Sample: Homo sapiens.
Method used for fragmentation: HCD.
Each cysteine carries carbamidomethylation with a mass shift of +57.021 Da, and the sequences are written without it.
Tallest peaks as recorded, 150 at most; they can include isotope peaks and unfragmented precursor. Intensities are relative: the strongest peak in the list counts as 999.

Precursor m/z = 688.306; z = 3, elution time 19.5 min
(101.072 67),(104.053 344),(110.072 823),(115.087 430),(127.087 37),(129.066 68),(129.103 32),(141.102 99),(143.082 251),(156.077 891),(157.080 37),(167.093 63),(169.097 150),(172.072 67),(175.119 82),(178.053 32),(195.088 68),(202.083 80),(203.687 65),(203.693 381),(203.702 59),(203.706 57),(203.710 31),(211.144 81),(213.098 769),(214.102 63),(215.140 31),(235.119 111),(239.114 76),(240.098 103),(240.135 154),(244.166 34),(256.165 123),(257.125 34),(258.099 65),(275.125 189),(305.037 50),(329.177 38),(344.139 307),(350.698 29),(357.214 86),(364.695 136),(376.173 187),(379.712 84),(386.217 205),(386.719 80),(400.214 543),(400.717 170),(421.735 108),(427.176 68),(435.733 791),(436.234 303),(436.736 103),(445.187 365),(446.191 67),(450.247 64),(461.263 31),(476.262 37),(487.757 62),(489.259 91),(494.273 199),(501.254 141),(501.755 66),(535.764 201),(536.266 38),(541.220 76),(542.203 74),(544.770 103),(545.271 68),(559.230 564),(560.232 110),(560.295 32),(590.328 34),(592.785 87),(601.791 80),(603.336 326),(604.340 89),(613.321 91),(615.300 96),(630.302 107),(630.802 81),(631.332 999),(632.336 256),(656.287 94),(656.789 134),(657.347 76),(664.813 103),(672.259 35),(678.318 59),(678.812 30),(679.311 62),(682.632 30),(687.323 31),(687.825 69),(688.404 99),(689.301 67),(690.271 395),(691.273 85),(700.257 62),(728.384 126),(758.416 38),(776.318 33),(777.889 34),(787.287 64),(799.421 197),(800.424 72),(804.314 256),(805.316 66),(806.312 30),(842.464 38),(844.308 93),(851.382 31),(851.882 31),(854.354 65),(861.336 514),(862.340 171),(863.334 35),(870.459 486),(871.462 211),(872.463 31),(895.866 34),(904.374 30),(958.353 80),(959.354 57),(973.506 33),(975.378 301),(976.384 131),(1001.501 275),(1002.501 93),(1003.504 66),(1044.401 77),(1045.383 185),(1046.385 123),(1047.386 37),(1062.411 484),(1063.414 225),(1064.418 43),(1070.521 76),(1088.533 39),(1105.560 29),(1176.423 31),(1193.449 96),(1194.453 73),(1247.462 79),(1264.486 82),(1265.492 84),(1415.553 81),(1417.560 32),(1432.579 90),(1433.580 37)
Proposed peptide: AALTHHPAAMSNGNMNTMGH
P(correct): 0.99
Mods: none
Formula: C83H131N29O27S3
Calculated mass: 2061.8931 Da
Explained intensity: 84%
From protein: Cyclic AMP-responsive element-binding protein 5 (CREB5, Q02930)
Location: 238-257
Observed mass: 2061.896 Da
Assigned peaks: imm(M) at 104.053 | imm(H) at 110.072 | a2+ at 115.087 | int(PA-CO) at 141.102 | b2+ at 143.082 | y1+ at 156.077 | y1+ iso1 at 157.080 | int(PA) at 169.097 | int(NG) at 172.072 | y2-H2O+ at 195.088 | int(SN) at 202.083 | y2+ at 213.098 | y2+ iso1 at 214.102 | int(LT) at 215.140 | int(HP) at 235.119 | int(TH) at 239.114 | int(PAA) at 240.135 | b3+ at 256.165 | int(HH) at 275.125 | y3+ at 344.139 | b4+ at 357.214 | b7++ at 364.695 | int(THH) at 376.173 | b8++ at 400.214 | b8++ iso1 at 400.717 | y4-H2O+ at 427.176 | b9++ at 435.733 | b9++ iso1 at 436.234 | b9++ iso2 at 436.736 | y4+ at 445.187 | y4+ iso1 at 446.191 | b5-H2O+ at 476.262 | int(LTHH) at 489.259 | b5+ at 494.273 | b10++ at 501.254 | b10++ iso1 at 501.755 | b11-H2O++ at 535.764 | b11-H2O++ iso1 at 536.266 | y5-H2O+ at 541.220 | y5-NH3+ at 542.203 | b11++ at 544.770 | b11++ iso1 at 545.271 | y5+ at 559.230 | y5+ iso1 at 560.232 | b12-H2O++ at 592.785 | b12++ at 601.791 | a6+ at 603.336 | a6+ iso1 at 604.340 | b6-H2O+ at 613.321 | b13++ at 630.302 | b13++ iso1 at 630.802 | b6+ at 631.332 | b6+ iso1 at 632.336 | y6-H2O+ at 672.259 | b14-H2O++ at 678.318 | y6+ at 690.271 | y6+ iso1 at 691.273 | b7+ at 728.384 | y15-H2O++ at 776.318 | y7-NH3+ at 787.287 | b8+ at 799.421 | b8+ iso1 at 800.424 | y7+ at 804.314 | y7+ iso1 at 805.316 | a9+ at 842.464 | y8-NH3+ at 844.308 | b17-H2O++ at 851.382 | b17-H2O++ iso1 at 851.882 | y8+ at 861.336 | y8+ iso1 at 862.340 | b9+ at 870.459 | b9+ iso1 at 871.462 | b9+ iso2 at 872.463 | y17-NH3++ at 895.866 | y17++ at 904.374 | y9-NH3+ at 958.353 | y9-NH3+ iso1 at 959.354 | a10+ at 973.506 | y9+ at 975.378 | y9+ iso1 at 976.384 | b10+ at 1001.501 | b10+ iso1 at 1002.501 | b10+ iso2 at 1003.504 | y10-H2O+ at 1044.401 | y10-NH3+ at 1045.383 | y10-NH3+ iso1 at 1046.385 | y10-NH3+ iso2 at 1047.386 | y10+ at 1062.411 | y10+ iso1 at 1063.414 | y10+ iso2 at 1064.418 | b11-H2O+ at 1070.521 | b11+ at 1088.533 | y11-NH3+ at 1176.423 | y11+ at 1193.449 | y11+ iso1 at 1194.453 | y12-NH3+ at 1247.462 | y12+ at 1264.486 | y12+ iso1 at 1265.492 | y14-NH3+ at 1415.553 | y14+ at 1432.579 | y14+ iso1 at 1433.580